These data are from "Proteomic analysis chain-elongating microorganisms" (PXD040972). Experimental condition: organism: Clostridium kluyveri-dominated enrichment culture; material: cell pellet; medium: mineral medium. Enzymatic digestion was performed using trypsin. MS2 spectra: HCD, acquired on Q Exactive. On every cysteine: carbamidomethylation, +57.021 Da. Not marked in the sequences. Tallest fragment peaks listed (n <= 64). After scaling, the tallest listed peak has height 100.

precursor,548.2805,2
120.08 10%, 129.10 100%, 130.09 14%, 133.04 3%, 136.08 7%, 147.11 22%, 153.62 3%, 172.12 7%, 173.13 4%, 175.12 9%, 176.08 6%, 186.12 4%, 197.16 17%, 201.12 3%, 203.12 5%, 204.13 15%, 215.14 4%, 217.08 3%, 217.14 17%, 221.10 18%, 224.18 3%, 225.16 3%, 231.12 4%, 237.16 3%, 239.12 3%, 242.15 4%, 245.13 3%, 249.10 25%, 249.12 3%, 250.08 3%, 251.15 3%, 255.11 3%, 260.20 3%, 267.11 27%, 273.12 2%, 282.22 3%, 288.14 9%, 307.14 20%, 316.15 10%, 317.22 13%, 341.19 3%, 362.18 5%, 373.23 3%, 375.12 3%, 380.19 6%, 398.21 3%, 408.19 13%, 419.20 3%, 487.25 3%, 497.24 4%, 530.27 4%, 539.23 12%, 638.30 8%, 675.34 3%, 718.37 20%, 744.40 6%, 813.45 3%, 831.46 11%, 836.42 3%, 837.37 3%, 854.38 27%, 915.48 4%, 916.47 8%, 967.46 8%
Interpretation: KISEVMTCK (confidence 0.99)
Chemical formula: C45H82N12O15S2; Calculated mass: 1094.5464 Da; Precursor mass error: +0.0 ppm; Explained intensity: 42%; Cleavages seen: 7 of 8; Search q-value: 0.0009; Neutral mass: 1094.546 Da; Stretches of unproven order: S3-E4
Fragment ions:
y1-H2O: 129.10
y1-NH3: 130.09
Imm-C(cam): 133.04
y1: 147.11
b2-H2O: 224.18
b2-NH3: 225.16
y2: 307.14
internal-SEV: 316.15
y3: 408.19
y4: 539.23
y5: 638.30
y7: 854.38
y8: 967.46